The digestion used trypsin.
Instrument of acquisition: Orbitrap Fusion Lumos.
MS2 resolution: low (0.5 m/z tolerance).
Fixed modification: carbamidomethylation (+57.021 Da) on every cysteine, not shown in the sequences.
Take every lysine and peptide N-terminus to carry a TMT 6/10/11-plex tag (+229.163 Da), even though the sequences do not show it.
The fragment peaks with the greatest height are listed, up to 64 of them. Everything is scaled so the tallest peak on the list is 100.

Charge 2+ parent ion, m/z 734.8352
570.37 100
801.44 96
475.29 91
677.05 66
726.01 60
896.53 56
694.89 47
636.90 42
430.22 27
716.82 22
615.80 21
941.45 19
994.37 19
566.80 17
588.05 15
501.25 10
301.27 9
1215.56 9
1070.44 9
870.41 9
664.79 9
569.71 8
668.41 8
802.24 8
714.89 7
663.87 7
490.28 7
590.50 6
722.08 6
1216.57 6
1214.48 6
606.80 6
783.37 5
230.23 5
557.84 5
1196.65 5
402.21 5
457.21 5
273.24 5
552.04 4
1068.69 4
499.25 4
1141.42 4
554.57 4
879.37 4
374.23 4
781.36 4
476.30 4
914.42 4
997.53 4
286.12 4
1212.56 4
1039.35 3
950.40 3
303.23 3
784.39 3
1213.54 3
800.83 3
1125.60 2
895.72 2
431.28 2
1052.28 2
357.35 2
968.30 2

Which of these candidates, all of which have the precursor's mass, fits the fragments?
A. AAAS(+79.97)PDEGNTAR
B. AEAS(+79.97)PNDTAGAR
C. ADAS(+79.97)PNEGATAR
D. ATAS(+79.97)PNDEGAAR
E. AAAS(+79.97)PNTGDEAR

Answer: B
b and y ions matched in the spectrum: 2 for A, 13 for B, 3 for C, 3 for D and 3 for E.

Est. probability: 0.99
Annotation:
* 570.37 = b4-H3PO4+
* 801.44 = y8+
* 475.29 = y5+
* 726.01 = parent-H2O++
* 896.53 = b7-H3PO4+
* 430.22 = b2+
* 941.45 = y10-H3PO4+
* 994.37 = b7+
* 501.25 = b3+
* 301.27 = b1+
* 1070.44 = y11-H3PO4+
* 870.41 = y9-H3PO4+
* 668.41 = b4+
* 590.50 = y6+
* 783.37 = y8-H2O+
* 1196.65 = b11-H3PO4+
* 402.21 = a2+
* 457.21 = y5-H2O+
* 273.24 = a1+
* 1068.69 = b9-H3PO4+
* 879.37 = b6+
* 374.23 = y4+
* 781.36 = b6-H3PO4+
* 476.30 = y5+ M+1
* 997.53 = b8-H3PO4+
* 286.12 = y3-NH3+
* 1039.35 = y10+
* 950.40 = y9-H2O+
* 303.23 = y3+
* 1125.60 = b10-H3PO4+
* 431.28 = b2+ M+1
* 357.35 = y4-NH3+
* 968.30 = y9+